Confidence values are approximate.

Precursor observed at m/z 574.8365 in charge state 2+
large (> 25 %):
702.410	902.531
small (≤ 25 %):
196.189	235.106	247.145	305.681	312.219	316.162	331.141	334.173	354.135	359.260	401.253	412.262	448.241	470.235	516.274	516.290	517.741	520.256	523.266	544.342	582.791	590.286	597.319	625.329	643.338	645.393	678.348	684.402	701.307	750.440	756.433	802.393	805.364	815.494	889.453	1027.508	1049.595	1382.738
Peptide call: VFSNINIITK [0.75]; else VFSINNIITK [0.15]
The peaks leave doubt about the order of one residue pair.
Ions assigned under the best match: 247.145 -> b2+; 316.162 -> b3-H2O+; 334.173 -> b3+; 516.290 -> y9-H2O++; 815.494 -> y7+; 902.531 -> y8+; 1049.595 -> y9+

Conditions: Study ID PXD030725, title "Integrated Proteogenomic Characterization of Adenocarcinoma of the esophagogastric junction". Species: Homo sapiens. Sample details: material: esophagogastric junction tissue. Digestion was done with trypsin. These spectra were measured on autoflex.